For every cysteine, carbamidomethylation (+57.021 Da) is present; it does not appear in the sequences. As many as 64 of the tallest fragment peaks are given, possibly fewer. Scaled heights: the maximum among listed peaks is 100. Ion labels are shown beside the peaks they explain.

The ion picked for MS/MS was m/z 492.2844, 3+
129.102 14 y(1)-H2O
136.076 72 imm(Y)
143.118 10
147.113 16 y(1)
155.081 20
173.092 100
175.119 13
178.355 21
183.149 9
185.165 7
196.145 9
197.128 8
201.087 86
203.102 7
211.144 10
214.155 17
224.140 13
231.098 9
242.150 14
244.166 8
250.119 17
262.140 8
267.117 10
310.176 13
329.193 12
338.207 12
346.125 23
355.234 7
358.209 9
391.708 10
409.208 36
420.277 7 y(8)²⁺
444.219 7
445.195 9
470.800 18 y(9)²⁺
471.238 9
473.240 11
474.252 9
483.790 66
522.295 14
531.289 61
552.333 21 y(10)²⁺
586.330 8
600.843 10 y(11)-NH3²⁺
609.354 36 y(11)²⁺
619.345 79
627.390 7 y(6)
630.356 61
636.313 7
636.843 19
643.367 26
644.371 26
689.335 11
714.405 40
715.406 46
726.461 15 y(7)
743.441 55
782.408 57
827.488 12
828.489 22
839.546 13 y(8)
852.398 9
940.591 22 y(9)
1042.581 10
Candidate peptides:
* SGINYTIVRPGGLK 99%
Bond coverage: 7 of 13; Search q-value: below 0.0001; Protein: Uncharacterized protein At2g34460, chloroplastic (At2g34460, Q8H124)
Looks chimeric with: AEYPIFDK, 2+, precursor 491.75. Ions: 201.087 (b(2)) | 262.140 (y(2)) | 409.208 (y(3)) | 522.295 (y(4)) | 619.345 (y(5)) | 782.408 (y(6))

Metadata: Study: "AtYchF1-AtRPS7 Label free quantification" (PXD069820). Sample species: Arabidopsis thaliana. Total protein from 11-day-old whole seedlings, chloroform-methanol precipitation, urea lysis, DTT/iodoacetamide, overnight tryptic digestion, C18 desalting; label-free LC-MS/MS on an Orbitrap Fusion Lumos. Experimental condition: material: whole seedlings; time: 11 days old. Protease used: trypsin. Note that the data were acquired on Orbitrap Fusion Lumos with HCD fragmentation.